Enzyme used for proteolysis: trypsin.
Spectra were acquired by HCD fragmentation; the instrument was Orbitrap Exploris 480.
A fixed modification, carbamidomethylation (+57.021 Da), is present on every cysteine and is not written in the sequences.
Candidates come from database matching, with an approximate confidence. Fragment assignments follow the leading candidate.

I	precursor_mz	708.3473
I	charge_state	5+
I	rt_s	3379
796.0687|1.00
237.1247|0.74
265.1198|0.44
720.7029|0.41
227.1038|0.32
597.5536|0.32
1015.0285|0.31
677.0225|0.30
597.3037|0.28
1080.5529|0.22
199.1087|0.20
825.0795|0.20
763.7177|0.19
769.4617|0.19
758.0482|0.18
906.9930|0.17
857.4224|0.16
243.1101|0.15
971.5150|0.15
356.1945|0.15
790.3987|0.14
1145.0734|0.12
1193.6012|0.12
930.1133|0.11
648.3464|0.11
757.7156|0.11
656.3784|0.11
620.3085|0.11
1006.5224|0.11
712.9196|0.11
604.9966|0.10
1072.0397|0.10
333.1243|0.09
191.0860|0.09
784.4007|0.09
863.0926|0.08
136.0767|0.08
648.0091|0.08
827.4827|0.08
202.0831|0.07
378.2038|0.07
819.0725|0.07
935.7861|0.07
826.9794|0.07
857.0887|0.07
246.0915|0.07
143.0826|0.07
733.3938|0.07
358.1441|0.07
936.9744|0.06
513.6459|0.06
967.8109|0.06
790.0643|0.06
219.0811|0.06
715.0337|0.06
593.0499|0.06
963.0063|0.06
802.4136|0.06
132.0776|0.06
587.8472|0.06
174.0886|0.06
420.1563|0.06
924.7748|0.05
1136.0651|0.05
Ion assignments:
ion	m/z
immonium Y	136.0767
internal NS-28	174.0886
internal SM-28	191.0860
internal PE-28	199.1087
internal NS	202.0831
internal SM	219.0811
internal PE	227.1038
a2	237.1247
internal NQ	243.1101
internal MN	246.0915
b2	265.1198
internal SMN	333.1243
internal INQ	356.1945
internal PEM	358.1441
b3	378.2038
internal SMNS	420.1563
y9^2	587.8472
y14^3	604.9966
b5	620.3085
y15^3	648.0091
y15^3 M+1	648.3464
y10^2	656.3784
y16^3	677.0225
y11^2	712.9196
y17^3	720.7029
b6	733.3938
y18^3	763.7177
y12^2	769.4617
y19^3	796.0687
b7-18	802.4136
y20^3	825.0795
y13^2	826.9794
y13^2 M+1	827.4827
y21^3	863.0926
y14^2	906.9930
y23^3	935.7861
y15-17^2	963.0063
y15^2	971.5150
y16-17^2	1006.5224
y16^2	1015.0285
y17-17^2	1072.0397
y17^2	1080.5529
y18-18^2	1136.0651
y18^2	1145.0734
y19^2	1193.6012
Shortlist: {"TYINQLSMNSPEMSECDILHTLRWSSRLR": "confident, 99%"}
Monoisotopic mass: 3536.6963 Da
Mass error: +1.1 ppm
Explained intensity: 78%
Neutral mass: 3536.700 Da